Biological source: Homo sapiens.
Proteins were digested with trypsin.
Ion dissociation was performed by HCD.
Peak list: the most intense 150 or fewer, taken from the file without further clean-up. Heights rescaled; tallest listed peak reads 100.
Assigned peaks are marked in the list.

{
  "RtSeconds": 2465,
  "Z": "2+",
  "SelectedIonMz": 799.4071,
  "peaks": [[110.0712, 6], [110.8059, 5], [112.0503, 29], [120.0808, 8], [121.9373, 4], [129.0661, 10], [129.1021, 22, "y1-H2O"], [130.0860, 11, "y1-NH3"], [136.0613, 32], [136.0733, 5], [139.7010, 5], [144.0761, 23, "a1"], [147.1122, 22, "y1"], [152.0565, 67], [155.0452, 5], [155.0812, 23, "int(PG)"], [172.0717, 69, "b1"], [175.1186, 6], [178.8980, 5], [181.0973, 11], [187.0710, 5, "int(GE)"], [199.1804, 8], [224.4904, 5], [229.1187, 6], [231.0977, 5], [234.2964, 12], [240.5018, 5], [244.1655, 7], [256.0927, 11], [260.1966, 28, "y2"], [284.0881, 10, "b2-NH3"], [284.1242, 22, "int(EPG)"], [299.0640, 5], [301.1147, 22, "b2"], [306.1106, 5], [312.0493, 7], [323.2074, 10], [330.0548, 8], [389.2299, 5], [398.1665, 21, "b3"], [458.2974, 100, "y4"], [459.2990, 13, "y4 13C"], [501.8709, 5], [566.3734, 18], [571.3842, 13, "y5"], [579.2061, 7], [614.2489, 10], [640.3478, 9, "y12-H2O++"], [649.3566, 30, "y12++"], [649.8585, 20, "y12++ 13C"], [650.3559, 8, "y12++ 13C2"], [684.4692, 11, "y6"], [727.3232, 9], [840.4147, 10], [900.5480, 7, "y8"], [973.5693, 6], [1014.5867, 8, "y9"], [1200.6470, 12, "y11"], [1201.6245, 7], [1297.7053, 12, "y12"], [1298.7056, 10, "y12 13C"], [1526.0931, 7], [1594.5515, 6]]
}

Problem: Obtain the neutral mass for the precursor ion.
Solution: First m/z − 1.00728, then × 2: 1596.800 Da.

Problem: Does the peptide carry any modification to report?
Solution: Affirmative: carbamylation on the N-terminus.

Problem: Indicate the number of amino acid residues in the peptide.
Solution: 14 residues.

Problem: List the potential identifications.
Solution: {"[Carbamyl]-QEPGENSEILPTLK": "99%"}

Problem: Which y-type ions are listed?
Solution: y1, y2, y4, y5, y6, y8, y9, y11 and y12.

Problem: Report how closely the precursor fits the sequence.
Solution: The theoretical value, m/z 799.4070, yields a relative error of +0.1 ppm.